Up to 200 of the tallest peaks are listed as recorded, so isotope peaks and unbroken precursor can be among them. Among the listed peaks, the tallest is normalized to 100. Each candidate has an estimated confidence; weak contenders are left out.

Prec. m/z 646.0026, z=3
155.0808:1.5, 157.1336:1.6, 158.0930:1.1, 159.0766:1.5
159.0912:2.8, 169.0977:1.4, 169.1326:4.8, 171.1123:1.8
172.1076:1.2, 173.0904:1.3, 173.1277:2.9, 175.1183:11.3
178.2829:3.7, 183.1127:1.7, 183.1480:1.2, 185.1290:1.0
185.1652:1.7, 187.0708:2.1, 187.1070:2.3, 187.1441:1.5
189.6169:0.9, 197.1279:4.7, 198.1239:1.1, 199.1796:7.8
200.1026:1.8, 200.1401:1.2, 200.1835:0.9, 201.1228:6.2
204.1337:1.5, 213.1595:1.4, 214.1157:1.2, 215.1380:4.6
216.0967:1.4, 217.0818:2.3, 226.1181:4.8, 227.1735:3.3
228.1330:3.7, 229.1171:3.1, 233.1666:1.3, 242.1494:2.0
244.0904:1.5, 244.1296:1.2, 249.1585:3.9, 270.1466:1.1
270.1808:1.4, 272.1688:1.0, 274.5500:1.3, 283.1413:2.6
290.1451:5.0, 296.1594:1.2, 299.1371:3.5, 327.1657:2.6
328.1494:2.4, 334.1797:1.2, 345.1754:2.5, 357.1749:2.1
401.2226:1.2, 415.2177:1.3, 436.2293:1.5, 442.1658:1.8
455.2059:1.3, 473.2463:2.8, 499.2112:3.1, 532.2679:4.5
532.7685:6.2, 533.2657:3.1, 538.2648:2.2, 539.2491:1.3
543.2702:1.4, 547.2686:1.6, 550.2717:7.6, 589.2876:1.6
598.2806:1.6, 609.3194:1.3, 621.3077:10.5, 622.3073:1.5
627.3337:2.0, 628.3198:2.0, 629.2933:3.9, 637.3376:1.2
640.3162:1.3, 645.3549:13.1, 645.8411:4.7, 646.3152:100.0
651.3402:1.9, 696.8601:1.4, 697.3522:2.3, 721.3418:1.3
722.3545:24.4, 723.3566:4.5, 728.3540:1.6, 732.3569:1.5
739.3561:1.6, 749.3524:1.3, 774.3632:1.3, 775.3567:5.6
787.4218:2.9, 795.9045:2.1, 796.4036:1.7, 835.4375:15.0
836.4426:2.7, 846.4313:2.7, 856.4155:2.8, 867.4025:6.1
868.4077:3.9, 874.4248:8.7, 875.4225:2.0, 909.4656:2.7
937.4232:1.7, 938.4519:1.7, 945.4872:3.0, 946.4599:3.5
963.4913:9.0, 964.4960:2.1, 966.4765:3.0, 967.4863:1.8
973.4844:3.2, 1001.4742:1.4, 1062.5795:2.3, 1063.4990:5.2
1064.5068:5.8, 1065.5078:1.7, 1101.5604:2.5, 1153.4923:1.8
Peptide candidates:
#1 LYGPQTDVVQLTANNFR (99%)
Mods: none
Chemical formula: C86H134N24O27
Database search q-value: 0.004
Termini: one end was not made by the enzyme
Peak assignments: y1-NH3 = 158.0930 | y1 = 175.1183 | a2 = 249.1585 | internal GPQ = 283.1413 | internal PQT = 327.1657 | b3 = 334.1797 | internal TDVV = 415.2177 | y3 = 436.2293 | y8-H2O²⁺ = 473.2463 | y4 = 550.2717 | y5 = 621.3077 | y5+i = 622.3073 | p-NH3³⁺ = 640.3162 | y6 = 722.3545 | y6+i = 723.3566 | b7 = 775.3567 | y7 = 835.4375 | y7+i = 836.4426 | a8 = 846.4313 | b8-H2O = 856.4155 | b8 = 874.4248 | b8+i = 875.4225 | y8-H2O = 945.4872 | y8-NH3 = 946.4599 | y8 = 963.4913 | y8+i = 964.4960 | b9 = 973.4844 | b10 = 1101.5604

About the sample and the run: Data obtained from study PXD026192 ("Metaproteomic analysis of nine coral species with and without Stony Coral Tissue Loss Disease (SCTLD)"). Sample details: organism: Pseudodiploria clivosa; material: coral nubbin (tissue with skeleton). Protein cleavage by trypsin. Spectrometer: Orbitrap Fusion Lumos.